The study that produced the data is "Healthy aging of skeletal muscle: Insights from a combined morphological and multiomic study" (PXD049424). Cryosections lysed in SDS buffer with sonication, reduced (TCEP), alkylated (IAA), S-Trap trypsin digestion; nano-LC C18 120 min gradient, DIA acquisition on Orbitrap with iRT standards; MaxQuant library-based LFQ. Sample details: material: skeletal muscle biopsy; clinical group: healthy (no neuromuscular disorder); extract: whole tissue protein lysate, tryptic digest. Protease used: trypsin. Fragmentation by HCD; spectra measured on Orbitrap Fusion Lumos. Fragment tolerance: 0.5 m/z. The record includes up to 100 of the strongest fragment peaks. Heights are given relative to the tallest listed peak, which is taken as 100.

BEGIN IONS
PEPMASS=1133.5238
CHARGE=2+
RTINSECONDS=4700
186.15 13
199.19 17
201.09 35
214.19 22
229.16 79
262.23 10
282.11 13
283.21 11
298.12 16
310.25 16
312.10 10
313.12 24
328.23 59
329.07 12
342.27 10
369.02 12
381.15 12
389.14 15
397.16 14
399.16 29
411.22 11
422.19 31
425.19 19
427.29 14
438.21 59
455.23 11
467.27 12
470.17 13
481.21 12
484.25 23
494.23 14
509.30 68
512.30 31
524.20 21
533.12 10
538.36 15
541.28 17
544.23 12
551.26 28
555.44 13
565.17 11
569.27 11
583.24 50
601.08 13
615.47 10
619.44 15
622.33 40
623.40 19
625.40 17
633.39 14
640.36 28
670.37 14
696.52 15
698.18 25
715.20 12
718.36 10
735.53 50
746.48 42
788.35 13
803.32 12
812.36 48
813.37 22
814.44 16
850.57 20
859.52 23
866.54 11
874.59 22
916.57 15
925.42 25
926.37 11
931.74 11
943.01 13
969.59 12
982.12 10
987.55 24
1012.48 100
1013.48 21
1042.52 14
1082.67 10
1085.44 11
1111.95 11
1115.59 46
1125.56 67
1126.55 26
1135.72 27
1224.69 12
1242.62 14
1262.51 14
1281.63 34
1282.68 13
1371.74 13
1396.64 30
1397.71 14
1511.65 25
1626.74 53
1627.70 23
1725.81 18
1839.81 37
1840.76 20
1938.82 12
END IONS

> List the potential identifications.
EVVVNVDDDGVISLNFEC(+57.02)DK
Assignment confidence: highly likely

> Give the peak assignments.
a2 201.09 | b2 229.16 | y2 262.23 | b3-H2O 310.25 | b3 328.23 | y3 422.19 | b4 427.29 | b5 541.28 | y4 551.26 | b6-H2O 622.33 | b6 640.36 | y5 698.18 | y6 812.36 | y6 13C 813.37 | y7 925.42 | y7 13C 926.37 | y8 1012.48 | y8 13C 1013.48 | b10 1042.52 | y9 1125.56 | y9 13C 1126.55 | y10 1224.69 | y11 1281.63 | y11 13C 1282.68 | y12 1396.64 | y12 13C 1397.71 | y13 1511.65 | y14 1626.74 | y14 13C 1627.70 | y15 1725.81 | y16 1839.81 | y16 13C 1840.76 | y17 1938.82